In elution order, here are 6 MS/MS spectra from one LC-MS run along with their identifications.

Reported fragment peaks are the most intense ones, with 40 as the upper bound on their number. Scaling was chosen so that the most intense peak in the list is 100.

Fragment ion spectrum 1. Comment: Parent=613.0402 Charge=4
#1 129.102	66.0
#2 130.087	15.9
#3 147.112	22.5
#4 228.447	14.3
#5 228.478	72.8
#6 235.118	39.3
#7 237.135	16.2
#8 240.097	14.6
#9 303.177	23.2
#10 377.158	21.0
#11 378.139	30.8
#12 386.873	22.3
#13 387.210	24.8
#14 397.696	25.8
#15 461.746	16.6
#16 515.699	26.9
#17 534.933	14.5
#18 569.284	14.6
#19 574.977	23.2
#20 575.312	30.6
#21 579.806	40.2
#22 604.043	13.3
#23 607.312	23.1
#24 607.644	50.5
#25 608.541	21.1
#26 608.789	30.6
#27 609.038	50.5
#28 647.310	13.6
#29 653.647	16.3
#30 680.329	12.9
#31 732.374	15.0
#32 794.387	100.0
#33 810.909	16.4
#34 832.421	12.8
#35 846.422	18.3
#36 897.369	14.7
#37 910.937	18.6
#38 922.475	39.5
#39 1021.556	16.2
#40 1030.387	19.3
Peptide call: QEHPHTDSDLMHVKPQHEQR
Confidence: 0.90
Fragment assignments:
#1 129.102	66.0 [unknown]
#2 130.087	15.9 [unknown]
#3 147.112	22.5 [unknown]
#4 228.447	14.3 [unknown]
#5 228.478	72.8 [unknown]
#6 235.118	39.3 [internal HP]
#7 237.135	16.2 [internal HV]
#8 240.097	14.6 [b2-H2O]
#9 303.177	23.2 [y2]
#10 377.158	21.0 [b3-H2O]
#11 378.139	30.8 [b3-NH3]
#12 386.873	22.3 [y9+++]
#13 387.210	24.8 [y9+++ M+1]
#14 397.696	25.8 [y6++]
#15 461.746	16.6 [y7++]
#16 515.699	26.9 [b9-NH3++]
#17 534.933	14.5 [unknown]
#18 569.284	14.6 [y4]
#19 574.977	23.2 [unknown]
#20 575.312	30.6 [unknown]
#21 579.806	40.2 [y9++]
#22 604.043	13.3 [unknown]
#23 607.312	23.1 [unknown]
#24 607.644	50.5 [unknown]
#25 608.541	21.1 [precursor-H2O++++]
#26 608.789	30.6 [precursor-NH3++++]
#27 609.038	50.5 [precursor-NH3++++ M+1]
#28 647.310	13.6 [unknown]
#29 653.647	16.3 [unknown]
#30 680.329	12.9 [unknown]
#31 732.374	15.0 [unknown]
#32 794.387	100.0 [y6]
#33 810.909	16.4 [unknown]
#34 832.421	12.8 [unknown]
#35 846.422	18.3 [unknown]
#36 897.369	14.7 [unknown]
#37 910.937	18.6 [y15++]
#38 922.475	39.5 [y7]
#39 1021.556	16.2 [y8]
#40 1030.387	19.3 [b9-NH3]

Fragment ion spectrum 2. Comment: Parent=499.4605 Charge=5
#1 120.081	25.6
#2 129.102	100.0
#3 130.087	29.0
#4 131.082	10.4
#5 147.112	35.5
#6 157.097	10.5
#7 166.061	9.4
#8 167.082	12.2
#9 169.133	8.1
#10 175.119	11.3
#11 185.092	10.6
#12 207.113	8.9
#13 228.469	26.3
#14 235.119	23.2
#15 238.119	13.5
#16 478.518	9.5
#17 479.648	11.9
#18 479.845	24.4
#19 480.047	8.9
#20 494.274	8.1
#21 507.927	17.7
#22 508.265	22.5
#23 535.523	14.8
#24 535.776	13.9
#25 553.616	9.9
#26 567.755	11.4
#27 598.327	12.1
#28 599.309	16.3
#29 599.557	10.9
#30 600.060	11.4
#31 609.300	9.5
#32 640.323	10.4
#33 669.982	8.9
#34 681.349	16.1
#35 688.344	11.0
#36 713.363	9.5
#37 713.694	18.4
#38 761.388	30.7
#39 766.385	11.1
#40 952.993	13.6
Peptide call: VPSAPHFVHPNDHANREAELKK
Confidence: 0.90
Fragment assignments:
#1 120.081	25.6 [F immonium]
#2 129.102	100.0 [y1-H2O]
#3 130.087	29.0 [y1-NH3]
#4 131.082	10.4 [unknown]
#5 147.112	35.5 [y1]
#6 157.097	10.5 [unknown]
#7 166.061	9.4 [unknown]
#8 167.082	12.2 [unknown]
#9 169.133	8.1 [a2]
#10 175.119	11.3 [unknown]
#11 185.092	10.6 [unknown]
#12 207.113	8.9 [unknown]
#13 228.469	26.3 [unknown]
#14 235.119	23.2 [unknown]
#15 238.119	13.5 [unknown]
#16 478.518	9.5 [unknown]
#17 479.648	11.9 [y21^5]
#18 479.845	24.4 [y21^5 M+1]
#19 480.047	8.9 [y21^5 M+2]
#20 494.274	8.1 [y8++]
#21 507.927	17.7 [y13+++]
#22 508.265	22.5 [y13+++ M+1]
#23 535.523	14.8 [unknown]
#24 535.776	13.9 [unknown]
#25 553.616	9.9 [y14+++]
#26 567.755	11.4 [unknown]
#27 598.327	12.1 [y10++]
#28 599.309	16.3 [unknown]
#29 599.557	10.9 [unknown]
#30 600.060	11.4 [unknown]
#31 609.300	9.5 [unknown]
#32 640.323	10.4 [unknown]
#33 669.982	8.9 [unknown]
#34 681.349	16.1 [y17+++]
#35 688.344	11.0 [unknown]
#36 713.363	9.5 [unknown]
#37 713.694	18.4 [y18+++]
#38 761.388	30.7 [y13++]
#39 766.385	11.1 [y20+++]
#40 952.993	13.6 [y16++]

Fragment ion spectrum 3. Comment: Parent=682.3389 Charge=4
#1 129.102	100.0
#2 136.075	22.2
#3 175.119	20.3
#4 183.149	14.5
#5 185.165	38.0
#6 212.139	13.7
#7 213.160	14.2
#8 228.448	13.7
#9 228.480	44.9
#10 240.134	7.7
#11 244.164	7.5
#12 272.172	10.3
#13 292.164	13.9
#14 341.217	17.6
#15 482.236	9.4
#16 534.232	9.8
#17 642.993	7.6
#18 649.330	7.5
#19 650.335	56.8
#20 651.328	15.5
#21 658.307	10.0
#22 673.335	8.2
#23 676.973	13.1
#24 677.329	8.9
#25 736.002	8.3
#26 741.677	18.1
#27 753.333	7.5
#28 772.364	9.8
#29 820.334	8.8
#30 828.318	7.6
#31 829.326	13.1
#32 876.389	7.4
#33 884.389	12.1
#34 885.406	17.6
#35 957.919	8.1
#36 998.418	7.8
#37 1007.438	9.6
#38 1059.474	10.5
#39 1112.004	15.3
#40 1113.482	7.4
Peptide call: VIYKPIVEKENNCHSAENNSNAPR
Confidence: 0.90
Fragment assignments:
#1 129.102	100.0 [unknown]
#2 136.075	22.2 [Y immonium]
#3 175.119	20.3 [y1]
#4 183.149	14.5 [unknown]
#5 185.165	38.0 [a2]
#6 212.139	13.7 [unknown]
#7 213.160	14.2 [b2]
#8 228.448	13.7 [unknown]
#9 228.480	44.9 [unknown]
#10 240.134	7.7 [unknown]
#11 244.164	7.5 [unknown]
#12 272.172	10.3 [y2]
#13 292.164	13.9 [unknown]
#14 341.217	17.6 [unknown]
#15 482.236	9.4 [unknown]
#16 534.232	9.8 [unknown]
#17 642.993	7.6 [unknown]
#18 649.330	7.5 [unknown]
#19 650.335	56.8 [unknown]
#20 651.328	15.5 [unknown]
#21 658.307	10.0 [unknown]
#22 673.335	8.2 [unknown]
#23 676.973	13.1 [unknown]
#24 677.329	8.9 [unknown]
#25 736.002	8.3 [unknown]
#26 741.677	18.1 [y20+++]
#27 753.333	7.5 [unknown]
#28 772.364	9.8 [y7]
#29 820.334	8.8 [y15-NH3++]
#30 828.318	7.6 [unknown]
#31 829.326	13.1 [unknown]
#32 876.389	7.4 [unknown]
#33 884.389	12.1 [y8-NH3]
#34 885.406	17.6 [unknown]
#35 957.919	8.1 [unknown]
#36 998.418	7.8 [y18-NH3++]
#37 1007.438	9.6 [unknown]
#38 1059.474	10.5 [y10]
#39 1112.004	15.3 [y20++]
#40 1113.482	7.4 [unknown]

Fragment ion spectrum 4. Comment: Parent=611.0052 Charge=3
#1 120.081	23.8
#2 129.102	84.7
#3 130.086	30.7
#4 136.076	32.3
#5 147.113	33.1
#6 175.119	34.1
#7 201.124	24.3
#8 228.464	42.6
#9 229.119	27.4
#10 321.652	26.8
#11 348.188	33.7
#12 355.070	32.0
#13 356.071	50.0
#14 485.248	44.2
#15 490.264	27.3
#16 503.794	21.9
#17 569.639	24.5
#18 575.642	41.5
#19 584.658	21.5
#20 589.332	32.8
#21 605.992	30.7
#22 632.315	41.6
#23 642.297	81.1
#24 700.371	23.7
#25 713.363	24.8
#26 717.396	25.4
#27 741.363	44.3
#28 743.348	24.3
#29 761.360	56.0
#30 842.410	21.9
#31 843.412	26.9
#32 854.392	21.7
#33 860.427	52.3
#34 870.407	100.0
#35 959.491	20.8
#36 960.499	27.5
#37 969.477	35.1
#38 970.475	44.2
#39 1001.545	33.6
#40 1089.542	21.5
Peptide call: RKPSSSTSGLIQVASNAK
Confidence: 0.90
Fragment assignments:
#1 120.081	23.8 [unknown]
#2 129.102	84.7 [y1-H2O]
#3 130.086	30.7 [y1-NH3]
#4 136.076	32.3 [unknown]
#5 147.113	33.1 [y1]
#6 175.119	34.1 [unknown]
#7 201.124	24.3 [y2-NH3]
#8 228.464	42.6 [unknown]
#9 229.119	27.4 [unknown]
#10 321.652	26.8 [unknown]
#11 348.188	33.7 [unknown]
#12 355.070	32.0 [unknown]
#13 356.071	50.0 [unknown]
#14 485.248	44.2 [unknown]
#15 490.264	27.3 [y5]
#16 503.794	21.9 [unknown]
#17 569.639	24.5 [unknown]
#18 575.642	41.5 [unknown]
#19 584.658	21.5 [unknown]
#20 589.332	32.8 [y6]
#21 605.992	30.7 [unknown]
#22 632.315	41.6 [unknown]
#23 642.297	81.1 [unknown]
#24 700.371	23.7 [y7-NH3]
#25 713.363	24.8 [unknown]
#26 717.396	25.4 [y7]
#27 741.363	44.3 [unknown]
#28 743.348	24.3 [unknown]
#29 761.360	56.0 [unknown]
#30 842.410	21.9 [unknown]
#31 843.412	26.9 [unknown]
#32 854.392	21.7 [unknown]
#33 860.427	52.3 [unknown]
#34 870.407	100.0 [unknown]
#35 959.491	20.8 [unknown]
#36 960.499	27.5 [unknown]
#37 969.477	35.1 [unknown]
#38 970.475	44.2 [unknown]
#39 1001.545	33.6 [b10]
#40 1089.542	21.5 [unknown]
Apparently also in the isolation window: NNREQVEVVEFHSNK (3+, m/z 610.30): y3 348.188, y4 485.248, y5 632.315, b5 642.297, b6 741.363, y6 761.360, y7 860.427, b7 870.407, b8 969.477

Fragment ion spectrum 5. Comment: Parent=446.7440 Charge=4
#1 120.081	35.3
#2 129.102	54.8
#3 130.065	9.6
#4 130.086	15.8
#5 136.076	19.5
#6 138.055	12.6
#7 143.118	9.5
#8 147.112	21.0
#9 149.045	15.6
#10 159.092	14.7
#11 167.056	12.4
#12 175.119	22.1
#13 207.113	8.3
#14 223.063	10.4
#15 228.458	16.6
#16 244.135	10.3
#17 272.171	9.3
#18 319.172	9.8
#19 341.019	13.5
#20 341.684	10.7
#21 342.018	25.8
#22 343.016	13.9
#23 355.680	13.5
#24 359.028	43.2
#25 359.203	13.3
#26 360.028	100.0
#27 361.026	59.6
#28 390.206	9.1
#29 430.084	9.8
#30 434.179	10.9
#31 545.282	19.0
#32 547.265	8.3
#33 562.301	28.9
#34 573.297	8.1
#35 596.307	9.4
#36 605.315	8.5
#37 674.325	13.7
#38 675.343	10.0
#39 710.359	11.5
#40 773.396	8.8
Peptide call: VSSRLEHLEKELSEK
Confidence: 0.90
Fragment assignments:
#1 120.081	35.3 [unknown]
#2 129.102	54.8 [y1-H2O]
#3 130.065	9.6 [unknown]
#4 130.086	15.8 [y1-NH3]
#5 136.076	19.5 [unknown]
#6 138.055	12.6 [unknown]
#7 143.118	9.5 [unknown]
#8 147.112	21.0 [y1]
#9 149.045	15.6 [unknown]
#10 159.092	14.7 [unknown]
#11 167.056	12.4 [unknown]
#12 175.119	22.1 [unknown]
#13 207.113	8.3 [b4-NH3++]
#14 223.063	10.4 [unknown]
#15 228.458	16.6 [unknown]
#16 244.135	10.3 [unknown]
#17 272.171	9.3 [b5++]
#18 319.172	9.8 [unknown]
#19 341.019	13.5 [unknown]
#20 341.684	10.7 [unknown]
#21 342.018	25.8 [unknown]
#22 343.016	13.9 [unknown]
#23 355.680	13.5 [unknown]
#24 359.028	43.2 [unknown]
#25 359.203	13.3 [unknown]
#26 360.028	100.0 [unknown]
#27 361.026	59.6 [unknown]
#28 390.206	9.1 [unknown]
#29 430.084	9.8 [unknown]
#30 434.179	10.9 [unknown]
#31 545.282	19.0 [unknown]
#32 547.265	8.3 [unknown]
#33 562.301	28.9 [y14+++]
#34 573.297	8.1 [unknown]
#35 596.307	9.4 [unknown]
#36 605.315	8.5 [y5]
#37 674.325	13.7 [unknown]
#38 675.343	10.0 [unknown]
#39 710.359	11.5 [unknown]
#40 773.396	8.8 [unknown]

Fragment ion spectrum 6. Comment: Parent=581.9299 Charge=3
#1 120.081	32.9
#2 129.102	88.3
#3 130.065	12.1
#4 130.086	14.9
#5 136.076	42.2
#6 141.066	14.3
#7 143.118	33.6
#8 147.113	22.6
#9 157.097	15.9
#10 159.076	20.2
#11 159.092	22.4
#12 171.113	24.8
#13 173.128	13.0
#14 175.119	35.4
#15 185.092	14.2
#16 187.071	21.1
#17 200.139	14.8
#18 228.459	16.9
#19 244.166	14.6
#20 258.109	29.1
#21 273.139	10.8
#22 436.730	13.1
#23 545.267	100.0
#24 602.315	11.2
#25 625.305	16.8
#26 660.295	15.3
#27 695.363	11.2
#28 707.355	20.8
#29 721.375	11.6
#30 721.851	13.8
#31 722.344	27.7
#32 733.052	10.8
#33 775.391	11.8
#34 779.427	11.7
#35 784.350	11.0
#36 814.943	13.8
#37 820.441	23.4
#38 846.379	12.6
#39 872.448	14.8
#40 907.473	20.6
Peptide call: LGGEAHSM[+15.9949]VWDPSGER
Confidence: 0.90
Fragment assignments:
#1 120.081	32.9 [unknown]
#2 129.102	88.3 [unknown]
#3 130.065	12.1 [unknown]
#4 130.086	14.9 [unknown]
#5 136.076	42.2 [unknown]
#6 141.066	14.3 [unknown]
#7 143.118	33.6 [a2]
#8 147.113	22.6 [unknown]
#9 157.097	15.9 [unknown]
#10 159.076	20.2 [unknown]
#11 159.092	22.4 [W immonium]
#12 171.113	24.8 [b2]
#13 173.128	13.0 [unknown]
#14 175.119	35.4 [y1]
#15 185.092	14.2 [unknown]
#16 187.071	21.1 [unknown]
#17 200.139	14.8 [a3]
#18 228.459	16.9 [unknown]
#19 244.166	14.6 [unknown]
#20 258.109	29.1 [internal GEA]
#21 273.139	10.8 [y5++]
#22 436.730	13.1 [unknown]
#23 545.267	100.0 [y5]
#24 602.315	11.2 [unknown]
#25 625.305	16.8 [unknown]
#26 660.295	15.3 [y6]
#27 695.363	11.2 [unknown]
#28 707.355	20.8 [unknown]
#29 721.375	11.6 [unknown]
#30 721.851	13.8 [unknown]
#31 722.344	27.7 [unknown]
#32 733.052	10.8 [unknown]
#33 775.391	11.8 [unknown]
#34 779.427	11.7 [unknown]
#35 784.350	11.0 [unknown]
#36 814.943	13.8 [unknown]
#37 820.441	23.4 [unknown]
#38 846.379	12.6 [y7]
#39 872.448	14.8 [unknown]
#40 907.473	20.6 [unknown]

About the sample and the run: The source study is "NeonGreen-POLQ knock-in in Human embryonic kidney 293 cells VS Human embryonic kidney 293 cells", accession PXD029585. The sample was sourced from Homo sapiens. Pull-down of endogenously NeonGreen-tagged DNA polymerase theta (Polθ) from nuclear extracts of HEK-293T knock-in cells to identify its binding partners, compared with the same beads incubated in extracts of untagged parental HEK cells. The study addresses how Polθ repairs DNA double-strand breaks in mitosis and interacts with homologous recombination proteins; three independent experiments were analysed. Sample conditions: strain: HEK-293T; material: nuclear extract; extract: mNeonGreen-Trap immunoprecipitation. The digest was prepared with trypsin. Acquisition: HCD on Orbitrap Exploris 480.